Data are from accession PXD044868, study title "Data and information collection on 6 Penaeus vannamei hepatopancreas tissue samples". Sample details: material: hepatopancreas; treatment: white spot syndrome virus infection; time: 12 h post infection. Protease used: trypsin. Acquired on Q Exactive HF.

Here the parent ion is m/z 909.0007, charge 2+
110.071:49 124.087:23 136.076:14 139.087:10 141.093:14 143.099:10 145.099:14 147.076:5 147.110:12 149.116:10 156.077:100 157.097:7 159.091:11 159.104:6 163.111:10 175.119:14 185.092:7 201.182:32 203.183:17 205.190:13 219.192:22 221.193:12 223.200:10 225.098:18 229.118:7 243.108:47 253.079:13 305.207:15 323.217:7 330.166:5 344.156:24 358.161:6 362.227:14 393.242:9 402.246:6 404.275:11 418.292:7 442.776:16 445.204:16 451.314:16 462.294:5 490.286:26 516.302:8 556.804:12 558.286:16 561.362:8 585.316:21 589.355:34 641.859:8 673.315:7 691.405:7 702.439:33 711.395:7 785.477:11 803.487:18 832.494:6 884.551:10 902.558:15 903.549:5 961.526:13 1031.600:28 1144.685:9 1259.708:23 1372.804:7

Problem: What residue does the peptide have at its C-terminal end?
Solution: Histidine, H.

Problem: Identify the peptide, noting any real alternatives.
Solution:
  [iTRAQ8plex]-GQVITVEIDLTTSH [99%]

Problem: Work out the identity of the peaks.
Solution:
ion	m/z
Imm-H	110.07
y1	156.08
y2-H2O	225.10
internal VE	229.12
y2	243.11
internal TVE	330.17
y3	344.16
internal EID	358.16
b1	362.23
y4	445.20
a2	462.29
b2	490.29
y5	558.29
a3	561.36
b3	589.36
y6	673.32
b4	702.44
b5-H2O	785.48
b5	803.49
b6-H2O	884.55
b6	902.56
b7	1031.60
b8	1144.69
b9	1259.71
b10	1372.80